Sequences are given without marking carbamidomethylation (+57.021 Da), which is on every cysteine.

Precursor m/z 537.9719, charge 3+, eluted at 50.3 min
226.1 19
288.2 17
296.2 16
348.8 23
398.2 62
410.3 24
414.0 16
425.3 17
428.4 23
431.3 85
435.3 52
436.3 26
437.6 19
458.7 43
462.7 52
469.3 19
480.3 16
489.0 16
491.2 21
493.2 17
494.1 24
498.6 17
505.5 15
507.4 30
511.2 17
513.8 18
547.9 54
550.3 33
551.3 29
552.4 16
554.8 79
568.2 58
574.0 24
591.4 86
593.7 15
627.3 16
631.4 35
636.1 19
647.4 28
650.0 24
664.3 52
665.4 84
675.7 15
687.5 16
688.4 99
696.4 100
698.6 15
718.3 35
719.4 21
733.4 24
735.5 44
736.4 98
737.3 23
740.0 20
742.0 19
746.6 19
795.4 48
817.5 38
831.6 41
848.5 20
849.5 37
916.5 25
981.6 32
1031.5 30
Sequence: ALK[Formyl]QVQVEGLSGNIK
P(correct): 0.55
Other candidates: [Formyl]-ALKQVQVEGLSGNIK (confidence 0.30)
The site of the modification is ambiguous.
Neutral mass: 1610.894 Da
Annotated peaks for the leading candidate: y4 (431.3), y6 (631.4), y7 (688.4), y8 (817.5), y9 (916.5), y9^2 (458.7), b4 (469.3), b5 (568.2), b6 (696.4), b6^2 (348.8), b7 (795.4), b7^2 (398.2), b8^2 (462.7), b9 (981.6), b9^2 (491.2), b10^2 (547.9), b11^2 (591.4), b14^2 (733.4), b5-18 (550.3)

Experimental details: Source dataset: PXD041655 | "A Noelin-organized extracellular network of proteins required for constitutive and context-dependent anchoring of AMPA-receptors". Species listed for the study: Mus musculus and Rattus norvegicus. Conditions of this sample: method: Orbitrap Elite, nanoLC-MS/MS, CID top-10, positive; genotype: wild type; treatment: affinity purification with anti-GluA1-4 antibody mix. The digestion used trypsin. Spectra were acquired by CID fragmentation. Low-resolution MS/MS; allow 0.5 m/z on fragment masses.